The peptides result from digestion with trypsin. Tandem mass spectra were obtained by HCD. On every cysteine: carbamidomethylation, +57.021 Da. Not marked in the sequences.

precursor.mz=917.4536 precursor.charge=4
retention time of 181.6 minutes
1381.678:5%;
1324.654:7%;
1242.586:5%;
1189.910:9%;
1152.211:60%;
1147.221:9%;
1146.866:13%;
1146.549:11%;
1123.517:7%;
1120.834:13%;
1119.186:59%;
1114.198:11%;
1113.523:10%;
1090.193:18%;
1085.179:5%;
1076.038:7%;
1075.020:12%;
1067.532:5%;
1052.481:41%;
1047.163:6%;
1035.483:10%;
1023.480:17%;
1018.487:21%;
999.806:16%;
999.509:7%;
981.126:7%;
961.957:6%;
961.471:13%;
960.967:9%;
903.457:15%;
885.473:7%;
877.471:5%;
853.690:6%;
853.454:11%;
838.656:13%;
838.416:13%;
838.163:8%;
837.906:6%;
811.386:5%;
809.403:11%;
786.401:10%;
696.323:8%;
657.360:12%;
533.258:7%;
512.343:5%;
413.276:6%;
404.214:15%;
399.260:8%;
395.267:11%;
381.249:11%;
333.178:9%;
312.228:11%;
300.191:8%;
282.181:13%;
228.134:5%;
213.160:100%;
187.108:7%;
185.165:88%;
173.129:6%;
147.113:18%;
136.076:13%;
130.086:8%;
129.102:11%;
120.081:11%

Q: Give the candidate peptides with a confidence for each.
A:
1. VLVSLSAGGRDEGNYLDDALVRQDAQDLYEAGEK (99%)

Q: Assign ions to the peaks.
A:
129.102  y1-H2O
130.086  y1-NH3
136.076  imm. Y
147.113  y1
185.165  a2
187.108  VS internal
213.160  b2
282.181  LVS-H2O internal
300.191  LVS internal
312.228  b3
333.178  y3
381.249  b4-H2O
399.260  b4
404.214  y4
413.276  LVSL internal
512.343  b5
533.258  y5
696.323  y6
809.403  y7
811.386  y14(2+)
903.457  y16(2+)
960.967  y17(2+)
961.471  y17(2+) isotope
999.806  y27(3+)
1018.487  y18(2+)
1023.480  y28(3+)
1052.481  y9
1075.020  y19(2+)
1090.193  y30(3+)
1119.186  y31(3+)
1123.517  y10
1152.211  y32(3+)
1189.910  y33(3+)

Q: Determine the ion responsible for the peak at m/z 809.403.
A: The peak at m/z 809.403 is the ion y7, which here means the last 7 residues (LYEAGEK), charge 1+.